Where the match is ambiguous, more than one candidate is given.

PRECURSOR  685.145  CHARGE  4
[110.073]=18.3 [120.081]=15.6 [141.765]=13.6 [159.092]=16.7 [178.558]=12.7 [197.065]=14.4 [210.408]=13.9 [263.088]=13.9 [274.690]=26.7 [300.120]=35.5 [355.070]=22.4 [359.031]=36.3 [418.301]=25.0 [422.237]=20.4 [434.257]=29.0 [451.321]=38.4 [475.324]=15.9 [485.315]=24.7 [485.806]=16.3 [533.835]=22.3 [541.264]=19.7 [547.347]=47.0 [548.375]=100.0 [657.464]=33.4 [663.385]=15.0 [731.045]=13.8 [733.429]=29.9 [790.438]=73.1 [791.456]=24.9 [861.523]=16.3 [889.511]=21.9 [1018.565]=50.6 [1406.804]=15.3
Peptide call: (+304.21)-EIWGVEPSDLQIPPPNLPK(+304.21), almost certain
Modified residues: a TMTpro tag on the N-terminus and a TMTpro tag on K19; Monoisotopic mass: 2736.5347 Da; Matched intensity: 62%; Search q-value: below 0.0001; Source protein: Glycogen phosphorylase, brain form (Pygb, Q8CI94); Residues: 824-842; Precursor neutral mass: 2736.551 Da
Annotation:
m/z 159.092: immonium W
m/z 274.690: y2++
m/z 300.120: PSD internal
m/z 434.257: b1
m/z 451.321: y1
m/z 485.315: y6++
m/z 533.835: y7++
m/z 541.264: PSDLQ internal
m/z 547.347: b2
m/z 548.375: y2
m/z 733.429: b3
m/z 790.438: b4
m/z 861.523: a5
m/z 889.511: b5
m/z 1018.565: b6

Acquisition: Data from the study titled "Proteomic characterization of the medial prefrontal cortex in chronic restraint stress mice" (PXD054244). The sample comes from Mus musculus. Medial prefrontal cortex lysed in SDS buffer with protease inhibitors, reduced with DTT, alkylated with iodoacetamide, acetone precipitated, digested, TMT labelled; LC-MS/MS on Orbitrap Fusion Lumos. Experimental condition: material: medial prefrontal cortex. Protease used: trypsin. The experiment used Orbitrap Fusion Lumos as its mass spectrometer.